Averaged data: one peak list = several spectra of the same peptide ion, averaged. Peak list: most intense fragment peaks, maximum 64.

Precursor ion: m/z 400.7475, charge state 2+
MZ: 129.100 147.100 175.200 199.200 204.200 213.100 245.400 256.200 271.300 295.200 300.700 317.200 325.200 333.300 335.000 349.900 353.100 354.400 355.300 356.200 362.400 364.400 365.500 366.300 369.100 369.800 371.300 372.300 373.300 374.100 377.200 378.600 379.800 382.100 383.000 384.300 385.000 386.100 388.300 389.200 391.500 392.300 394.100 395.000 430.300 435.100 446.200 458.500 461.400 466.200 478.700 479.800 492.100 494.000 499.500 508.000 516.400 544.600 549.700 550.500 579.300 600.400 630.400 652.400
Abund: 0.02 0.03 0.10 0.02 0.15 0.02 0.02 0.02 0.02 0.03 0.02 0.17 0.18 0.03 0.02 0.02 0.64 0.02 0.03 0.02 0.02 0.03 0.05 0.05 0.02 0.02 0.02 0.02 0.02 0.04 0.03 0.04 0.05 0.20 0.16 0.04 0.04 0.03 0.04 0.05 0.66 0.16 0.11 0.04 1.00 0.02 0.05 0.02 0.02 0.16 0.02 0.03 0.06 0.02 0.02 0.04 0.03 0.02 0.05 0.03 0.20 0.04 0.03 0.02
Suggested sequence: EAGIIIGK
Confidence: highly likely, 90%
Close rivals: n/a
Chemical formula: C36H65N9O11; Calculated mass: 799.4804 Da; Share of listed intensity explained: 20%; Bonds covered: 2 of 7; Protein's organism: Schizosaccharomyces pombe
Peak identities: y1-H2O (129.10); y6++ (300.70); y4 (430.30); y6 (600.40)

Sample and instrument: Organism: Schizosaccharomyces pombe. Fragmentation | CID.